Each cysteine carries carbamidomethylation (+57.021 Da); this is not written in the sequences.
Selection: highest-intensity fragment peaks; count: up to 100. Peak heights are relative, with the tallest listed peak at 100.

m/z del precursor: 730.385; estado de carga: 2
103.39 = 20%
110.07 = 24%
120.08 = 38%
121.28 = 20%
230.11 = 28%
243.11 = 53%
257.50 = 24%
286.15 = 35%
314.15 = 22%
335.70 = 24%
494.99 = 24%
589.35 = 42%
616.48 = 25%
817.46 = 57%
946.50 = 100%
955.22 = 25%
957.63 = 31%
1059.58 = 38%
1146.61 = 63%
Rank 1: AGNASLEEVVMALR [strong]
Modifications: none
Intensity explained: 59%
Bond coverage: 6 of 13
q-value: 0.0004
Stretches of unproven order: A1-N3, E8-V9, V10-R14
Marked peaks:
b3 243.11
a4 286.15
b4 314.15
y5 589.35
y7 817.46
y8 946.50
y9 1059.58
y10 1146.61

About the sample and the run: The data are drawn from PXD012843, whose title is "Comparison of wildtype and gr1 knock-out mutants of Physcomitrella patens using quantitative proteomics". This sample is of Physcomitrium patens origin. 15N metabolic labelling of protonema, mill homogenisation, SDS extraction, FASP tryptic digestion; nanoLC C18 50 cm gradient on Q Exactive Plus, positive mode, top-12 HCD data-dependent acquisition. Conditions of this sample: material: protonema; treatment: low light; mixed genotypes: wild type background (plastid roGFP2 sensor line) and gr1 knockout. The digesting enzyme was trypsin. MS/MS fragmentation: HCD.